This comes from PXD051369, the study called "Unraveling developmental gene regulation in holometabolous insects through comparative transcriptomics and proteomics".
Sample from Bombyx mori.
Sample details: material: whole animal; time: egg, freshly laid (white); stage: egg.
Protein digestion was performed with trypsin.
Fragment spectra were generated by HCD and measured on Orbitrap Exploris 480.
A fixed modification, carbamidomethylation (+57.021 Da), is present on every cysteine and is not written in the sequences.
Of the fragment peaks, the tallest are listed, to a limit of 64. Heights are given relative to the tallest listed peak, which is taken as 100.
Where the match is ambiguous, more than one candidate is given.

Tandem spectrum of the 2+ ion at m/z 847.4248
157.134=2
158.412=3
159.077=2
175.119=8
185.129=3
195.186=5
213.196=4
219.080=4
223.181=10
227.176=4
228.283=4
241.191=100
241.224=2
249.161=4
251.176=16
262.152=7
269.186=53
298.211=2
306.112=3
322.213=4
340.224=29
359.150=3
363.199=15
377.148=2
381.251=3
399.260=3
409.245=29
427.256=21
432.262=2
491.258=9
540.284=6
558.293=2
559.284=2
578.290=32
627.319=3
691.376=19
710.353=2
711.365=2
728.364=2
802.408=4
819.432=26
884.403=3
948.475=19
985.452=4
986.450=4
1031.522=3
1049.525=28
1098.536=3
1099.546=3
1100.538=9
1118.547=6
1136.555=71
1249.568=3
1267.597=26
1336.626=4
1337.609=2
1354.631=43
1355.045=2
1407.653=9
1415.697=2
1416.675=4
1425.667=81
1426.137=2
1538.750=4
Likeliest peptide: (ac)-LIASMSTEQLSQTSR (tentative)
Neutral mass: 1692.835 Da
Ions assigned: 157.134 -> IA-CO internal; 159.077 -> AS internal; 175.119 -> y1; 185.129 -> IA internal; 219.080 -> SM internal; 241.191 -> a2; 251.176 -> b2-H2O; 262.152 -> y2; 269.186 -> b2; 306.112 -> SMS internal; 322.213 -> b3-H2O; 340.224 -> b3; 363.199 -> y3; 377.148 -> ASMS internal; 399.260 -> a4; 409.245 -> b4-H2O; 427.256 -> b4; 491.258 -> y4; 540.284 -> b5-H2O; 558.293 -> b5; 578.290 -> y5; 627.319 -> b6-H2O; 691.376 -> y6; 728.364 -> b7-H2O; 802.408 -> y7-NH3; 819.432 -> y7; 948.475 -> y8; 986.450 -> b9-NH3; 1031.522 -> y9-H2O; 1049.525 -> y9; 1118.547 -> y10-H2O; 1136.555 -> y10; 1267.597 -> y11; 1336.626 -> y12-H2O; 1337.609 -> y12-NH3; 1354.631 -> y12; 1407.653 -> y13-H2O; 1425.667 -> y13; 1538.750 -> y14